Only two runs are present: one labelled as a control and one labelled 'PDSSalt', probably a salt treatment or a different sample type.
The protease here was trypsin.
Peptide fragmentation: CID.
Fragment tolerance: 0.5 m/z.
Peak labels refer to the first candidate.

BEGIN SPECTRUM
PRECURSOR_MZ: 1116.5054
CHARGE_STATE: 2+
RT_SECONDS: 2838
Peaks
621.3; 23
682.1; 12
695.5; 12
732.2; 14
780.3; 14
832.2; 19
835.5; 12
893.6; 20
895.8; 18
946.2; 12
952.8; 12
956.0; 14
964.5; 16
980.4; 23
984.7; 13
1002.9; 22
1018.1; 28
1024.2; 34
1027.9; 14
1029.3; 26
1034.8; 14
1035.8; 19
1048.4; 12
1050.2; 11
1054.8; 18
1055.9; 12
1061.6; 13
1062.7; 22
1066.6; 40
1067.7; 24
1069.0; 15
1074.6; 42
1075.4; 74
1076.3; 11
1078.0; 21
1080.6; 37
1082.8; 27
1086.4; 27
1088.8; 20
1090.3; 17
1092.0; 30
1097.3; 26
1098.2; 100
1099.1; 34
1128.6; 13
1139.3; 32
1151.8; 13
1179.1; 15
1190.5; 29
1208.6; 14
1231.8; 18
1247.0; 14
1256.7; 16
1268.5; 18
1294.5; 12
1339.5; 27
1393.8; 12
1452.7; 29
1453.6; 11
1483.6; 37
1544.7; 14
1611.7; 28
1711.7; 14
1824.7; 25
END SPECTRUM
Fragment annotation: 1075.4 is b10-H2O, 1483.6 is b13, 1024.2 is y8, 1139.3 is y9, 1190.5 is b11-H2O, 1452.7 is y12, 1611.7 is b14, 1339.5 is y11, 1824.7 is y15, 621.3 is y5, 893.6 is b8, 1268.5 is y10, 964.5 is b9, 732.2 is y6-NH3, 1711.7 is y14, 1208.6 is b11, 780.3 is b7, 1076.3 is b10-H2O 13C, 1453.6 is y12 13C
Top candidate: HAAQIC(cam)VLAEDC(cam)DQPDYVK
Estimated confidence: 50%
Also possible: HAAQLC(cam)VLAEDC(cam)DQPDYVK (prob. 50%)
Mass alone cannot separate the I and L versions.